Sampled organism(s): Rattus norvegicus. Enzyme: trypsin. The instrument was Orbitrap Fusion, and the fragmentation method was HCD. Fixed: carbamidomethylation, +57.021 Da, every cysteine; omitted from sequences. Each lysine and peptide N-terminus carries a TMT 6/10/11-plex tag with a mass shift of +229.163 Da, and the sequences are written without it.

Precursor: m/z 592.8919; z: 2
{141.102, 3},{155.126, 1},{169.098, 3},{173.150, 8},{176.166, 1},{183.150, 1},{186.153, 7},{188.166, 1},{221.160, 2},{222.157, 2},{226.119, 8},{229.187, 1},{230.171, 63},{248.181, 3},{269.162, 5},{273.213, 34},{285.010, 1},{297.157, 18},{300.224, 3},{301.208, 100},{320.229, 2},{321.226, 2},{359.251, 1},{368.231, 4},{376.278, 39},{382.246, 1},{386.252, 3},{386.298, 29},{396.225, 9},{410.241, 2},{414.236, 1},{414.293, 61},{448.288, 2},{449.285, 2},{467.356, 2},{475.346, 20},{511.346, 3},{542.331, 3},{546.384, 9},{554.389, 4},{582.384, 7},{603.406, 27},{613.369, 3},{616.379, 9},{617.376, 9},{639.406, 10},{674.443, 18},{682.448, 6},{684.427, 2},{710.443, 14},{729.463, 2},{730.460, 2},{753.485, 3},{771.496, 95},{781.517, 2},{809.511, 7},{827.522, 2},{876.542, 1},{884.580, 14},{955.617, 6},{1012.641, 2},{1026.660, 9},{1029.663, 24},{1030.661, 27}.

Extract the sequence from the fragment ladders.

The precursor at m/z 592.8919, charge 2+, has a neutral mass of 1183.769 Da.

y series, C-terminal residue first, counted from water plus a proton (19.018):
y1 376.278: +357.260 = K(+229.16)
y2 475.346: +99.068 = V
y3 546.384: +71.038 = A
y4 603.406: +57.022 = G
y5 674.443: +71.037 = A
y6 771.496: +97.053 = P
y7 884.580: +113.084 = L/I
Going from the last y ion to the whole peptide (MH+): 300.20 = A with the terminal +229.16

b ions, from the N-terminus, starting at a proton (1.007):
b1 301.208: +300.201 = A with the terminal +229.16
b2 414.293: +113.085 = L/I
b3 511.346: +97.053 = P
b4 582.384: +71.038 = A
b5 639.406: +57.022 = G
b6 710.443: +71.037 = A
b7 809.511: +99.068 = V
Gap between the last b ion and the whole peptide (MH+, less water): 357.25 = K(+229.16)

The matching peptide is ALPAGAVK; 1183.769 Da is its calculated mass. The mass differences alone cannot distinguish L from I.

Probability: 99%
Peaks accounted for: internal PA-CO (141.10), internal PA (169.10), internal PAG (226.12), intact tag (230.17), a1 (273.21), internal PAGA (297.16), b1 (301.21), y1-NH3 (359.25), y1 (376.28), y6²⁺ (386.25), a2 (386.30), internal PAGAV (396.23), b2 (414.29), y2 (475.35), b3 (511.35), y3 (546.38), a4 (554.39), b4 (582.38), y4 (603.41), b5 (639.41), y5 (674.44), a6 (682.45), b6 (710.44), y6 (771.50), a7 (781.52), b7 (809.51), y7 (884.58)